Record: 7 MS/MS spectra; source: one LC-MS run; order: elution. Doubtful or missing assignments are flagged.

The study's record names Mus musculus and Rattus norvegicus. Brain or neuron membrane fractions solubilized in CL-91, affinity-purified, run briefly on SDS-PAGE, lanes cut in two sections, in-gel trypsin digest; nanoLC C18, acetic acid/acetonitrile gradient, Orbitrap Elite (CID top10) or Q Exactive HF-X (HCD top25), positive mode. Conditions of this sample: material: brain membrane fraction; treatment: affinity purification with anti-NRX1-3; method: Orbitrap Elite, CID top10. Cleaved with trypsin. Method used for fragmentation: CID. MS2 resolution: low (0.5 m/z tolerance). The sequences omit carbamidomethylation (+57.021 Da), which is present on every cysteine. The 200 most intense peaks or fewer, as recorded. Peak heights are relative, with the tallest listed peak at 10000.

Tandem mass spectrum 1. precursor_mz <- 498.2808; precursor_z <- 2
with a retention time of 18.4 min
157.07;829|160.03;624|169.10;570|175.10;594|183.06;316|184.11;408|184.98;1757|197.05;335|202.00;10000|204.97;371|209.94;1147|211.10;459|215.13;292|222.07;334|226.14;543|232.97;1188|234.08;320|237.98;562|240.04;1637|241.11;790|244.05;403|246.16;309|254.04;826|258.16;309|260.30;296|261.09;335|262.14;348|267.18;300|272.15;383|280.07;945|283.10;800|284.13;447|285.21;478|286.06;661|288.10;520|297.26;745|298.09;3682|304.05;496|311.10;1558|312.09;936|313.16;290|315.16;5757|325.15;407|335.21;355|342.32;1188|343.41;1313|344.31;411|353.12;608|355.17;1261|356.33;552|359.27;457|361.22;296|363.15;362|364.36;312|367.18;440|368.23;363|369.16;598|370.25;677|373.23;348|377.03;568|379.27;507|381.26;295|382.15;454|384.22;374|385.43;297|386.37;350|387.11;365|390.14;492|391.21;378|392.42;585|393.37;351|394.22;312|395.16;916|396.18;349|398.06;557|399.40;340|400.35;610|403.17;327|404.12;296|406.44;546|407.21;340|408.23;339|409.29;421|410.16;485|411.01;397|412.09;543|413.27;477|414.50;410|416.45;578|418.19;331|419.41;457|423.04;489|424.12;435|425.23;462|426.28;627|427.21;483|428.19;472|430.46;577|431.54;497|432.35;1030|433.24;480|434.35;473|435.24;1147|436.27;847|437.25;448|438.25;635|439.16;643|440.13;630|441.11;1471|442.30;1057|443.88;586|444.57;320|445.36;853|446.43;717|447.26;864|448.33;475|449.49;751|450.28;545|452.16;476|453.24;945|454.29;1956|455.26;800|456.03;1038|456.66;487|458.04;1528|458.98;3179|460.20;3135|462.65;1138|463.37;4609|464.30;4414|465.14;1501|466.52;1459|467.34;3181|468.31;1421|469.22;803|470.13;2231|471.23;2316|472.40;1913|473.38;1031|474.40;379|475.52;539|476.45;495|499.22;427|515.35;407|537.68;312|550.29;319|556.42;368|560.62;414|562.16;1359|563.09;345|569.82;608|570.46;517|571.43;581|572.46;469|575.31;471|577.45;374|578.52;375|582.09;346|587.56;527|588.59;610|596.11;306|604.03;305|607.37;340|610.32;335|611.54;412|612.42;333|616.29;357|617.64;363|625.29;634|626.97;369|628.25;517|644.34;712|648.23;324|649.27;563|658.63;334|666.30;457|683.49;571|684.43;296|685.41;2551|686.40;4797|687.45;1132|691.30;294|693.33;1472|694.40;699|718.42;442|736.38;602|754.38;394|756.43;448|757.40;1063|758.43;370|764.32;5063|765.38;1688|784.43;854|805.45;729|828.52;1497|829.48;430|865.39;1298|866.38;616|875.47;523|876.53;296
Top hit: APAAPKTPS(fo)K (25%); APAAPKT(fo)PSK (5%)
Localization is not certain.
Fragment ions for the first candidate:
m/z 169.10: b2
m/z 240.04: b3
m/z 262.14: y2
m/z 311.10: b4
m/z 343.41: y6^2
m/z 685.41: y6

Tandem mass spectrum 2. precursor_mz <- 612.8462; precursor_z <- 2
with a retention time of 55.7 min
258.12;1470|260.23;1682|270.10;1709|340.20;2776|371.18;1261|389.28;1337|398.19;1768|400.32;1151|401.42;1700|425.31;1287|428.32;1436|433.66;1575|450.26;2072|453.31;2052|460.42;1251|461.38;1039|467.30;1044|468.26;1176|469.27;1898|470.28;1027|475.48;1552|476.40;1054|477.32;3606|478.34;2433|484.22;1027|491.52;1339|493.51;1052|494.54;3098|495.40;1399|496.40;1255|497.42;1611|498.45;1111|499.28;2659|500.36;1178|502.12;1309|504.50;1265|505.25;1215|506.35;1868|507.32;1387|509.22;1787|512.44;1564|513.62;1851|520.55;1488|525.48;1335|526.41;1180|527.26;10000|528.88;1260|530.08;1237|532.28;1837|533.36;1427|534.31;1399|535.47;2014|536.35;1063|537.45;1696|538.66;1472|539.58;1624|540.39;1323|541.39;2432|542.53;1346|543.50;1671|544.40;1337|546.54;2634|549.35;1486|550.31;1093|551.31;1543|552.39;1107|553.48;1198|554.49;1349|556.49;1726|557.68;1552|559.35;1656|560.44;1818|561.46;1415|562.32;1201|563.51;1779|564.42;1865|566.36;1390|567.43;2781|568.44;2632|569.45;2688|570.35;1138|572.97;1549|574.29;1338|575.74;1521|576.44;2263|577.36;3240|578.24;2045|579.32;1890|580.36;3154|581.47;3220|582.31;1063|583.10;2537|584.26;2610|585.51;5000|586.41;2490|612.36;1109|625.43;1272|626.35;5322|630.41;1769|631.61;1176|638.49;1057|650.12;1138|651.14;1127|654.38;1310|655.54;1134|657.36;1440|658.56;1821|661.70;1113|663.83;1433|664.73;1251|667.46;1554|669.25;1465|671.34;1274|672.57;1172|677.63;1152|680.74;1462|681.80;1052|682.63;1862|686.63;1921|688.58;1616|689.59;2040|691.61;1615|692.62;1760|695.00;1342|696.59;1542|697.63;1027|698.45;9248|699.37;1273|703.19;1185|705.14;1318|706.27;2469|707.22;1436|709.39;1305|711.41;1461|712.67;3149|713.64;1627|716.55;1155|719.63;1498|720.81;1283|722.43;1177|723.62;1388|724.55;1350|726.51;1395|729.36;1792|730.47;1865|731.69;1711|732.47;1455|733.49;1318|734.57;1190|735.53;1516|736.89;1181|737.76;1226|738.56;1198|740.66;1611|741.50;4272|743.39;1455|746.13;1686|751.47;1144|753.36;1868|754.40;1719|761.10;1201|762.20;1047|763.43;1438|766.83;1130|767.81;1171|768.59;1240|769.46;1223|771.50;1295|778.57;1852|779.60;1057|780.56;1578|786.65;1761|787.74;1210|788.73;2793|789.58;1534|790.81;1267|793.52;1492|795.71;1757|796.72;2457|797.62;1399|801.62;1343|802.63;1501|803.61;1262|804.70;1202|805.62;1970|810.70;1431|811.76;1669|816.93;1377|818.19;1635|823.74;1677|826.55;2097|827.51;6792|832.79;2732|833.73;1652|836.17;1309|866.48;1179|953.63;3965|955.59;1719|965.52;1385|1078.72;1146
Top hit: (fo)-VAAQEVPIEIK (90%)
Fragment ions:
m/z 260.23: y2
m/z 270.10: b3
m/z 389.28: y3
m/z 398.19: b4
m/z 527.26: b5
m/z 626.35: b6
m/z 698.45: y6
m/z 699.37: y6+i
m/z 827.51: y7
m/z 955.59: y8
m/z 965.52: b9

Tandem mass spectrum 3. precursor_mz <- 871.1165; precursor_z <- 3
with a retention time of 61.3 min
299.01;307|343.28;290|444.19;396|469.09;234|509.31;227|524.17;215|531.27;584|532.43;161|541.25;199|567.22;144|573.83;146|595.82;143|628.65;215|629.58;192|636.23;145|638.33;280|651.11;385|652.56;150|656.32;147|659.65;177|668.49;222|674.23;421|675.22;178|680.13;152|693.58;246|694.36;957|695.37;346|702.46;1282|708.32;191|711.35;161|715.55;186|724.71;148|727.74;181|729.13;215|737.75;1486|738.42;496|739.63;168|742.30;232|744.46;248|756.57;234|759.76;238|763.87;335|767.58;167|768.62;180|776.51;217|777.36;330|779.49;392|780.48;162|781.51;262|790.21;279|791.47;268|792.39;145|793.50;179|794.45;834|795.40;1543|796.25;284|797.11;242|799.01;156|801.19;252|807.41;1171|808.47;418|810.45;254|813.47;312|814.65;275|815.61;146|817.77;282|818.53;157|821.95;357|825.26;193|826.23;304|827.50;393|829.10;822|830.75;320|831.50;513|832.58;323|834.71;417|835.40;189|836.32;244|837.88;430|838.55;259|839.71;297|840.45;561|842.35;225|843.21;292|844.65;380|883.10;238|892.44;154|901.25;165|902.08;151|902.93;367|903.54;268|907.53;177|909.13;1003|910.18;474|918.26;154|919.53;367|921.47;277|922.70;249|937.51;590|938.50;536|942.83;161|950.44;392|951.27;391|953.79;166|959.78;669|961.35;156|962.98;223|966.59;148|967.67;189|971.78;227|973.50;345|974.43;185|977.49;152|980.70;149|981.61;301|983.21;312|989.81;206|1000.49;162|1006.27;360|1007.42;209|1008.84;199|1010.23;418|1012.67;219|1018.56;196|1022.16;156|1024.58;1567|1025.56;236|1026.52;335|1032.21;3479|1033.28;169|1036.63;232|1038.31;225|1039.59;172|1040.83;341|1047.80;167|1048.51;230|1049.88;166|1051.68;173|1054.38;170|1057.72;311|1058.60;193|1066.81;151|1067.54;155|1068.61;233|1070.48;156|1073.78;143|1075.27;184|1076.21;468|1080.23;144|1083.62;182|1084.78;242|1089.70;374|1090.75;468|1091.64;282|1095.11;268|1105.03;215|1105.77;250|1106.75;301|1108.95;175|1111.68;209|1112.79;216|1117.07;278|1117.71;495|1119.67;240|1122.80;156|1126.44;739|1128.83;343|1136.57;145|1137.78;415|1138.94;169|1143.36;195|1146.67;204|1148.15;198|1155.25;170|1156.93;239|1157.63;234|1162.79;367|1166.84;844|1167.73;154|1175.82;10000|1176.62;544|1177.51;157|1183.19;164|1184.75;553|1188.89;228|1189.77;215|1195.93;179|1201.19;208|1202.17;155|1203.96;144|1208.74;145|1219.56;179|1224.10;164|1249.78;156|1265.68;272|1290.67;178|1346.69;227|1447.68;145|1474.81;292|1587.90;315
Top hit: QGLP(ox)GPP(ox)GAP(ox)GLNAAGAISAATYSTVPK (65%)
Fragment ions:
m/z 343.28: y3
m/z 444.19: y4
m/z 531.27: y5
m/z 532.43: y5+i
m/z 694.36: y6
m/z 702.46: b16^2
m/z 737.75: b17^2
m/z 794.45: b18^2
m/z 795.40: y7
m/z 796.25: y7+i
m/z 807.41: b9
m/z 808.47: b9+i
m/z 829.10: b19-H2O^2
m/z 902.93: y19^2
m/z 909.13: b21^2
m/z 919.53: y9-H2O
m/z 937.51: y9
m/z 1024.58: y10
m/z 1025.56: y10+i
m/z 1032.21: b23-H2O^2
m/z 1175.82: b26-H2O^2
m/z 1265.68: y13
m/z 1346.69: b15
m/z 1474.81: b17
m/z 1587.90: b18

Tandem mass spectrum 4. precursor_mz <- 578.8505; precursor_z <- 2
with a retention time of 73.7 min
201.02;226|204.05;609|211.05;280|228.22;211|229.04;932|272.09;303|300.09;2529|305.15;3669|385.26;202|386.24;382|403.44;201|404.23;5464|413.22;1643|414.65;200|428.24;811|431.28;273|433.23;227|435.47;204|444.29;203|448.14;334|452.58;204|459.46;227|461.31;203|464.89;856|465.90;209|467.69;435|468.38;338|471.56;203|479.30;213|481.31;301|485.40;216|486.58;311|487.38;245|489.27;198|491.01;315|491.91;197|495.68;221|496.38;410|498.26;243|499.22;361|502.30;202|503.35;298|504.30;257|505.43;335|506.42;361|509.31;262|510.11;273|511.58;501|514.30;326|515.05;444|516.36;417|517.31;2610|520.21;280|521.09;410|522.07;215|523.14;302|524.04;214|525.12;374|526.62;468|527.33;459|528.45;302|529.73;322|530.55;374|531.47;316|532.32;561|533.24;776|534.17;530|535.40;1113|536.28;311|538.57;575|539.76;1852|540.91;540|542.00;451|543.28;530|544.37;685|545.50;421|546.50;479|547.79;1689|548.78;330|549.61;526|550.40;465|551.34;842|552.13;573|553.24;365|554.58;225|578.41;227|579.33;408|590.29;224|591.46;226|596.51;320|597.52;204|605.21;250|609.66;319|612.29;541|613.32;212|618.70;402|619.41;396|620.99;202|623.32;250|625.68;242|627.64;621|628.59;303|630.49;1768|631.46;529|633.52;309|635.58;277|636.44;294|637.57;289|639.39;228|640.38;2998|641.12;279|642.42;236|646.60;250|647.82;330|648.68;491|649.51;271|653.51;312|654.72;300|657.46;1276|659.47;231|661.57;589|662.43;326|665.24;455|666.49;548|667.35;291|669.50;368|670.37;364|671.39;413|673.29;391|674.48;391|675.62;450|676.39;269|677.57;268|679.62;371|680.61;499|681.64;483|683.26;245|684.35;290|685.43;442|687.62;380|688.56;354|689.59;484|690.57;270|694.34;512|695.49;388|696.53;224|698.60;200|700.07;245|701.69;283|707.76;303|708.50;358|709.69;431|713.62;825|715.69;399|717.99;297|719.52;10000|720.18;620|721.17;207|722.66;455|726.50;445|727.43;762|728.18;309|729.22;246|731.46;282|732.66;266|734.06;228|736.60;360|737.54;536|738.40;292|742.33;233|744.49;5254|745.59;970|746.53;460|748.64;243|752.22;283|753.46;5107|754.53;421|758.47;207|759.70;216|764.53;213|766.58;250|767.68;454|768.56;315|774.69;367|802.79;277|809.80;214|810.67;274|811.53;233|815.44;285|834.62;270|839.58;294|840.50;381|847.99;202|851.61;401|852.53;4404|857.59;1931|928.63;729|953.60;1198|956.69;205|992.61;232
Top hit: (fo)-TVALNLLVTGK (90%)
Fragment ions:
m/z 229.04: b2
m/z 300.09: b3
m/z 305.15: y3
m/z 404.23: y4
m/z 413.22: b4
m/z 464.89: y9^2
m/z 517.31: y5
m/z 527.33: b5
m/z 630.49: y6
m/z 631.46: y6+i
m/z 640.38: b6
m/z 744.49: y7
m/z 745.59: y7+i
m/z 753.46: b7
m/z 754.53: b7+i
m/z 852.53: b8
m/z 857.59: y8
m/z 928.63: y9
m/z 953.60: b9

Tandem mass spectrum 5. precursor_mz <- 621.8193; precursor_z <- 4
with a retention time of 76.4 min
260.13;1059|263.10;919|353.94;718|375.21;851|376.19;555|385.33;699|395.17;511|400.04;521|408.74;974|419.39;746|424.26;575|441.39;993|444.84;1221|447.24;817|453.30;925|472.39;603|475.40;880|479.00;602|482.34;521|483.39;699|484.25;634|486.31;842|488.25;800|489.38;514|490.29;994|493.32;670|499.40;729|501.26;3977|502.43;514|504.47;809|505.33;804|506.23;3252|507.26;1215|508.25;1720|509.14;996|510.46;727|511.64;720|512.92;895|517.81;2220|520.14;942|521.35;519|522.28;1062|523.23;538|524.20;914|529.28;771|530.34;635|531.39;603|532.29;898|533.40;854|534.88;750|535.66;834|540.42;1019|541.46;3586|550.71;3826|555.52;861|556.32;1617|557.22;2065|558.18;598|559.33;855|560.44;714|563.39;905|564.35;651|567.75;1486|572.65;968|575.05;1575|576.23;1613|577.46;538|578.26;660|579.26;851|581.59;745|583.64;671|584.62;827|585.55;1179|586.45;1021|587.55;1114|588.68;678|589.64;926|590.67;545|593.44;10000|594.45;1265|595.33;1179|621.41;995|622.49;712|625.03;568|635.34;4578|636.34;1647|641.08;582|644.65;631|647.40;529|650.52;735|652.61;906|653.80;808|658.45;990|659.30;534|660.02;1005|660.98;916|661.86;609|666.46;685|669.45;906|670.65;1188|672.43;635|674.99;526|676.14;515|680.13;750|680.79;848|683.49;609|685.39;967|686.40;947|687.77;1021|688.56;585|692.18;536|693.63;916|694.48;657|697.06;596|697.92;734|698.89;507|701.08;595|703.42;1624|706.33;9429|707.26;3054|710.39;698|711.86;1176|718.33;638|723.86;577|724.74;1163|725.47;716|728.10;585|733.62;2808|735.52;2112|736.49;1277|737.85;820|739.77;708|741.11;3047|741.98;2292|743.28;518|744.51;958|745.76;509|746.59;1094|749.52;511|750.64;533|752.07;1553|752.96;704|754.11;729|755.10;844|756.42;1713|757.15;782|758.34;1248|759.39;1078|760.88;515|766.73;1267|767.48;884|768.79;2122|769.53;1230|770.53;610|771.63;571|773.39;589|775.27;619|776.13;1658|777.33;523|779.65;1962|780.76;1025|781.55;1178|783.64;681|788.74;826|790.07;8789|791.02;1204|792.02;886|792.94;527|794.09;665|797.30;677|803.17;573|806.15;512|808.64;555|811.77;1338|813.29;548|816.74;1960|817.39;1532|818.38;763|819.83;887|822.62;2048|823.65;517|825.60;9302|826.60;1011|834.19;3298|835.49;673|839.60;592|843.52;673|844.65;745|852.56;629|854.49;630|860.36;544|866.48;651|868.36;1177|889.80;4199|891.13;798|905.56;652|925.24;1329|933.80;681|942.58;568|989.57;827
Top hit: FDLEKYNQLKDAIAQAEMDLK at M+1 (99%)
Fragment ions:
m/z 260.13: y2
m/z 263.10: b2
m/z 375.21: y3
m/z 506.23: y4
m/z 507.26: y4+i
m/z 550.71: b14^3
m/z 593.44: b15^3
m/z 635.34: y5
m/z 636.34: y5+i
m/z 706.33: y6
m/z 707.26: y6+i
m/z 733.62: b12^2
m/z 741.11: y19^3
m/z 790.07: b13^2
m/z 825.60: b14^2
m/z 834.19: y7
m/z 889.80: b15^2
m/z 925.24: b16^2
m/z 989.57: b17^2

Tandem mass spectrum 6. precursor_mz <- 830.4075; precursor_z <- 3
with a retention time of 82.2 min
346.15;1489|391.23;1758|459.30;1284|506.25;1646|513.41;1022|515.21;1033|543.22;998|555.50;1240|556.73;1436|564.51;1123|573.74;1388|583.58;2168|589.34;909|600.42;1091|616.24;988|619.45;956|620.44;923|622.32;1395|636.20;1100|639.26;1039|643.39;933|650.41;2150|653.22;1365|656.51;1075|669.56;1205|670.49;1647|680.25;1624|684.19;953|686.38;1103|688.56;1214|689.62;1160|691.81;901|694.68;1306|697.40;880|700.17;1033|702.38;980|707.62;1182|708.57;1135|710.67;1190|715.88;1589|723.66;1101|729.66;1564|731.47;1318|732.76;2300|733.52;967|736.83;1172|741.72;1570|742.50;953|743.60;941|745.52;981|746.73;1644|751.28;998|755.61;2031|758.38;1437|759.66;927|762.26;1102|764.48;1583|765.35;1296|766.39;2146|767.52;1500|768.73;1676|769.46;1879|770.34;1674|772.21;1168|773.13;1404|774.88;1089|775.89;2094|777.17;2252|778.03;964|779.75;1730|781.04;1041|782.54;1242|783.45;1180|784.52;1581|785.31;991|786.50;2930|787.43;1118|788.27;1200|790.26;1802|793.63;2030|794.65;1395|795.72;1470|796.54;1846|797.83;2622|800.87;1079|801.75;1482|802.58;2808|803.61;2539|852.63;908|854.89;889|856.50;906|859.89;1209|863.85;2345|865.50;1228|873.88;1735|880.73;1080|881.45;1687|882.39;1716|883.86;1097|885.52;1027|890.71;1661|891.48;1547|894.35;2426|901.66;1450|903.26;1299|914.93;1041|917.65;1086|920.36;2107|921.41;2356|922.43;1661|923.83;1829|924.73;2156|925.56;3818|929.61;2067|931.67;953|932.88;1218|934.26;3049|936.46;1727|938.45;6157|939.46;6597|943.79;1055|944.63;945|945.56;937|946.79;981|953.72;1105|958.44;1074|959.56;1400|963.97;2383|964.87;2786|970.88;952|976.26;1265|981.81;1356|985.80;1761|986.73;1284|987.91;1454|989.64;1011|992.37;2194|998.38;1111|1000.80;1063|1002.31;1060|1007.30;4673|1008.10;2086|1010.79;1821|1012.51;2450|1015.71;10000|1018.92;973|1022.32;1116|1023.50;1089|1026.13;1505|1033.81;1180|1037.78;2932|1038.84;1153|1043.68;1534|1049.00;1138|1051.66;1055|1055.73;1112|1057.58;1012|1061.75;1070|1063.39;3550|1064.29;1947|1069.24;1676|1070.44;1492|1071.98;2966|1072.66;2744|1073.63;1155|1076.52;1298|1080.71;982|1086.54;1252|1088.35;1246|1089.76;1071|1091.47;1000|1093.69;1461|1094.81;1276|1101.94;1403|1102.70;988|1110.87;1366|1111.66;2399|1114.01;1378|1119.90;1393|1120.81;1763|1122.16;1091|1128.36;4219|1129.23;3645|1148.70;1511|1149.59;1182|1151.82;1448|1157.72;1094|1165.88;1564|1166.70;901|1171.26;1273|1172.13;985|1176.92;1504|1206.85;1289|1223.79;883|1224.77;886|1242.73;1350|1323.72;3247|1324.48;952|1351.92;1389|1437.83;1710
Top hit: TMIIYFDQVLVNIGN(deam)NFDSER (60%); TMIIYFDQVLVNIGNN(deam)FDSER (25%); TMIIYFDQVLVN(deam)IGNNFDSER (5%)
Localization is not certain.
Fragment ions for the first candidate:
m/z 346.15: b3
m/z 391.23: y3
m/z 459.30: b4
m/z 506.25: y4
m/z 622.32: b5
m/z 769.46: b6
m/z 882.39: y7
m/z 925.56: y16-H2O^2
m/z 934.26: y16^2
m/z 939.46: y8
m/z 1012.51: b8
m/z 1015.71: y17^2
m/z 1072.66: y18^2
m/z 1111.66: b9
m/z 1224.77: b10
m/z 1323.72: b11
m/z 1437.83: b12

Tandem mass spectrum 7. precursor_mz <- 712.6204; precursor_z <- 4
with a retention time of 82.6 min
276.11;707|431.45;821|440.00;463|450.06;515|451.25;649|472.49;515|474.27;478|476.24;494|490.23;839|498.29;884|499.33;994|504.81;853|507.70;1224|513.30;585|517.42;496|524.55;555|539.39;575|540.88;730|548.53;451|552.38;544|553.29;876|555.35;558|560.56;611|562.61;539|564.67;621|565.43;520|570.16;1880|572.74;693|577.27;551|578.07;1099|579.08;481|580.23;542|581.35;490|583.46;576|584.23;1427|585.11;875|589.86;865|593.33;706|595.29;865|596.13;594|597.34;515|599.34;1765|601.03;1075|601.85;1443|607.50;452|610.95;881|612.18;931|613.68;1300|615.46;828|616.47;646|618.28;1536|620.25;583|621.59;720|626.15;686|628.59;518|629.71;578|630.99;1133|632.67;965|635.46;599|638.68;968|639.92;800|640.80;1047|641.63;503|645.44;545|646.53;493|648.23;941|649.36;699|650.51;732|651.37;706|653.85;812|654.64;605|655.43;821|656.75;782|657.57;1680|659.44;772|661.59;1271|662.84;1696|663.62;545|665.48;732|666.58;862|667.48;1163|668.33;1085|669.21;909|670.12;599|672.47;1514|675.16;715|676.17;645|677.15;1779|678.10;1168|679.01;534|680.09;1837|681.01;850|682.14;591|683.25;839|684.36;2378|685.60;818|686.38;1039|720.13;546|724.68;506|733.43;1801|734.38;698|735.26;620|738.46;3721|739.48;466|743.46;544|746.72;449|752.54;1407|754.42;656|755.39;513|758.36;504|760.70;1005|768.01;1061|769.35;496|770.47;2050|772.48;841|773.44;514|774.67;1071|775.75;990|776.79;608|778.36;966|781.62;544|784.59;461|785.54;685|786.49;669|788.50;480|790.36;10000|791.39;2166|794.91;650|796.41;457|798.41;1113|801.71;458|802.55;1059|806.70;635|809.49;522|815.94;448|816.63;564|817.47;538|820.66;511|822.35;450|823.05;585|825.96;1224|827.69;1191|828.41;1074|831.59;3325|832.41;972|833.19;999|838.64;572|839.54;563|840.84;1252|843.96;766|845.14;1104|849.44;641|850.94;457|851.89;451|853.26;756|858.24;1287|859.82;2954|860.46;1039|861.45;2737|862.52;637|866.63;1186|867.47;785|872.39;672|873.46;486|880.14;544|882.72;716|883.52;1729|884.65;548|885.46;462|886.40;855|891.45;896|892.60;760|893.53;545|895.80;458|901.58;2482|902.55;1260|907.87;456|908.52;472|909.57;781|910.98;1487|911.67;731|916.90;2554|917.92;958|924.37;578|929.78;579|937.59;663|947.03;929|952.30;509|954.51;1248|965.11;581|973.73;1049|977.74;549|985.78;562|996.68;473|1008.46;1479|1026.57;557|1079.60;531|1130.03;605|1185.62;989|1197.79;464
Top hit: QTIQVSLMLNGWPVISAFAGDQDVTR at M+1 (99%)
Fragment ions:
m/z 276.11: y2
m/z 490.23: y4
m/z 618.28: y5
m/z 733.43: y6
m/z 734.38: y6+i
m/z 738.46: y14^2
m/z 770.47: b7
m/z 790.36: y7
m/z 791.39: y7+i
m/z 831.59: y15^2
m/z 861.45: y8
m/z 862.52: y8+i
m/z 883.52: b8-H2O
m/z 901.58: b8
m/z 902.55: b8+i
m/z 916.90: y17^2
m/z 973.73: y18^2
m/z 1008.46: y9
m/z 1079.60: y10
m/z 1185.62: b11